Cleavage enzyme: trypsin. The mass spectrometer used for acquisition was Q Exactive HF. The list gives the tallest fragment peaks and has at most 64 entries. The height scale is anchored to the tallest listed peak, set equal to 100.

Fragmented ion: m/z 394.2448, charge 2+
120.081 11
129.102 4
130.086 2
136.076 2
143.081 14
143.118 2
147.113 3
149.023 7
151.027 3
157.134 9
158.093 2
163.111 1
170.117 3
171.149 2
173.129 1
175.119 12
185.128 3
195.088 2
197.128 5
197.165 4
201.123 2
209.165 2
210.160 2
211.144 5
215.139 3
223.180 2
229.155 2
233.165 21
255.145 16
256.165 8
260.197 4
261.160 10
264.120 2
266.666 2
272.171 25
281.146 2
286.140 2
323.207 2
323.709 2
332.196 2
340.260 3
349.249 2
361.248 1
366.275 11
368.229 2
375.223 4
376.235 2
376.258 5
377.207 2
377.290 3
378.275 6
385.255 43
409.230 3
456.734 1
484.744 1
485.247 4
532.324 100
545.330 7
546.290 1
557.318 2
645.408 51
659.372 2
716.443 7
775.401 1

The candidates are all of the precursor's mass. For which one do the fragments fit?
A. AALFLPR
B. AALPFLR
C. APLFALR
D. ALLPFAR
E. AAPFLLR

A, that is, AALFLPR. Count the b and y ions that match: 10 for A, 8 for B, 2 for C, 3 for D and 5 for E.

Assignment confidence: confident, 99%
Explained peaks:
m/z 120.081: imm(F)
m/z 143.081: b2
m/z 157.134: int AL-CO
m/z 158.093: y1-NH3
m/z 175.119: y1
m/z 185.128: int AL
m/z 211.144: int LP
m/z 233.165: int LF-CO
m/z 255.145: y2-NH3
m/z 256.165: b3
m/z 261.160: int LF
m/z 266.666: y4²⁺
m/z 272.171: y2
m/z 323.207: y5²⁺
m/z 332.196: int ALF
m/z 368.229: y3-NH3
m/z 385.255: y3
m/z 532.324: y4
m/z 645.408: y5
m/z 716.443: y6